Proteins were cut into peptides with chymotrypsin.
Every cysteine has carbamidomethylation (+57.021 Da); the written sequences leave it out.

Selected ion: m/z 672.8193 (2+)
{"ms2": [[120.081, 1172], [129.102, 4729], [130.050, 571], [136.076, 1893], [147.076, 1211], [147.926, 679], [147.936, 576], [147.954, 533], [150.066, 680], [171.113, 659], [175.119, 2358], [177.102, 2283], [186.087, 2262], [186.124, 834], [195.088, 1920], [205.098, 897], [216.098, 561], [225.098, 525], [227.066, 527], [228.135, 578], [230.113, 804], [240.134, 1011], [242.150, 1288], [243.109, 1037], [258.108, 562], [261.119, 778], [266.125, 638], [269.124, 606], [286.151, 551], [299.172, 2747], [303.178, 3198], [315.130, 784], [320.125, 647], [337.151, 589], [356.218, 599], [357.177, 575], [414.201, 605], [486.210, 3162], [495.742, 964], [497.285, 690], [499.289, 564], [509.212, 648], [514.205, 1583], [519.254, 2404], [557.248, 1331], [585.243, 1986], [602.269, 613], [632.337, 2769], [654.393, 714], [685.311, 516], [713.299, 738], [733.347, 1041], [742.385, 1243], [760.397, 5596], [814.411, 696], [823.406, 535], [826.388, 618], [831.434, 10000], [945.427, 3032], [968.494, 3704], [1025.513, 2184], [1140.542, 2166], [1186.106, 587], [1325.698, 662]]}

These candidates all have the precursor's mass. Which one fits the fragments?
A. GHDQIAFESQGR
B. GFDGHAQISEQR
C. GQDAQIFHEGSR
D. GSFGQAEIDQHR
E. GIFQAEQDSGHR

Chosen: B (GFDGHAQISEQR).

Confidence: 0.99
Annotation: y1 = 175.119, y2 = 303.178, y4 = 519.254, y5 = 632.337, y6 = 760.397, y7 = 831.434, y8 = 968.494, y9 = 1025.513, y10 = 1140.542, b2 = 205.098, b3 = 320.125, b5 = 514.205, b6 = 585.243, b7 = 713.299, b8 = 826.388, y2-NH3 = 286.151, y6-H2O = 742.385, y7-NH3 = 814.411, a2 = 177.102, a5 = 486.210, a6 = 557.248, a7 = 685.311, int. GH = 195.088, int. EQ-CO = 230.113, int. QI = 242.150, int. EQ = 258.108, int. GHA = 266.125, immonium F = 120.081